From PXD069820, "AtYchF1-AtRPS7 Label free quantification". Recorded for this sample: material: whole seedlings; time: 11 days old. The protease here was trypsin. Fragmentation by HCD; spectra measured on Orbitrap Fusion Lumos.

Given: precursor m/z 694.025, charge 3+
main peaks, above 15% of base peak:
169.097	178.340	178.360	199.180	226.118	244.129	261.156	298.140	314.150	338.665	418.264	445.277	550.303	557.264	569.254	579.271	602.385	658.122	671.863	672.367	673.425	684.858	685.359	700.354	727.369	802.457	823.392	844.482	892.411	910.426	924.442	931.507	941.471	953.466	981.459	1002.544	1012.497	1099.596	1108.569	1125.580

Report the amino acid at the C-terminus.
It is lysine (K).

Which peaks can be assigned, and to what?
* 169.097 = internal AP
* 298.140 = internal PAE
* 338.665 = b6(2+)
* 418.264 = y4
* 550.303 = y11(2+)
* 569.254 = internal PAEEAA
* 579.271 = b5
* 602.385 = y6
* 673.425 = y7
* 802.457 = y8
* 823.392 = b7
* 892.411 = b8-H2O
* 910.426 = b8
* 931.507 = y9
* 953.466 = y19-H2O(2+)
* 981.459 = b9
* 1002.544 = y10
* 1099.596 = y11

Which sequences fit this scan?
RMGYAPFSAPAEEAAISALK
Confidence: 99%
Could also be: none

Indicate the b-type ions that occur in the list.
b5, b6, b7, b8 and b9.